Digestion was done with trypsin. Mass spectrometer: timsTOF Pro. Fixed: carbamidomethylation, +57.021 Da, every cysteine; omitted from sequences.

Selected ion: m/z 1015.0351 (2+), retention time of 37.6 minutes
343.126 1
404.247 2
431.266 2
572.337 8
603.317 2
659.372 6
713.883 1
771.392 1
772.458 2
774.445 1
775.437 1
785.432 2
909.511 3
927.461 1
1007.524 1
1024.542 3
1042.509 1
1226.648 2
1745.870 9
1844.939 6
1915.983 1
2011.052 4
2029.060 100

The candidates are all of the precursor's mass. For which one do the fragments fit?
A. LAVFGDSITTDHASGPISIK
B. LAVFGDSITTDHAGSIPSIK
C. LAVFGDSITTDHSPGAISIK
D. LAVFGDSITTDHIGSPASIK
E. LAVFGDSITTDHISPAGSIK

LAVFGDSITTDHISPAGSIK (E). b and y ion matches: 11 for A, 11 for B, 11 for C, 12 for D and 14 for E.

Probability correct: 0.99
Ion assignments: 2029.060 [precursor+], 1745.870 [y_17+], 572.337 [y_6+], 1844.939 [y_18+], 659.372 [y_7+], 1024.542 [y_10+], 909.511 [y_9+], 603.317 [b_6+], 772.458 [y_8+], 1226.648 [y_12+], 431.266 [b_4+], 404.247 [y_4+], 785.432 [b_8-H2O+], 1915.983 [y_19+], 1007.524 [y_10-NH3+], 771.392 [y_15++], 713.883 [y_14++]